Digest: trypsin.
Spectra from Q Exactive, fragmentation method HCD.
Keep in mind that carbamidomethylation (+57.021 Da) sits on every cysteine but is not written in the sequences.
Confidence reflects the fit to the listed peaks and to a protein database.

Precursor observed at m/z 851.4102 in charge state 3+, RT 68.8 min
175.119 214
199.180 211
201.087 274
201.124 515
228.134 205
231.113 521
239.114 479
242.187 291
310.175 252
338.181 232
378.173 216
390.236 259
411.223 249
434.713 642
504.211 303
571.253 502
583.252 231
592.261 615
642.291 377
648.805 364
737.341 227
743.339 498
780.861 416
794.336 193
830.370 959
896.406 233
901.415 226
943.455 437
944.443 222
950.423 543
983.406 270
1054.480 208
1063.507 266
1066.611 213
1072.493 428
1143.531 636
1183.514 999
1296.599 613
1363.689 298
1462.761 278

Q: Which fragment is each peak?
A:
mz,ion
310.175,y2 +YK
411.223,y3 +T
571.253,y4 +C
642.291,y5 +A
743.339,y6 +T
830.370,y7 +S
943.455,y8 +I
1072.493,y9 +E
1143.531,y10 +A
201.124,b2 +SI
896.406,b8
1054.480,b10 +SA
1183.514,b11 +E
592.261,b11(2+)
1296.599,b12 +L
648.805,b12(2+)
583.252,b11-H2O(2+)
201.087,internal AE
228.134,internal VQ

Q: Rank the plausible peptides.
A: SIVQGCHNSAELIAEISTACTYK, probability 0.99

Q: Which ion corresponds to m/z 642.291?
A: For m/z 642.291, the assignment is y5: the last 5 residues (ACTYK), charge 1+.

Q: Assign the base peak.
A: The ion b11 gives the peak at m/z 1183.514; it corresponds to the first 11 residues (SIVQGCHNSAE), charge 1+.

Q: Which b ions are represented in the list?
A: b2, b8, b10, b11 and b12.

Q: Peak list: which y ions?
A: y2, y3, y4, y5, y6, y7, y8, y9 and y10.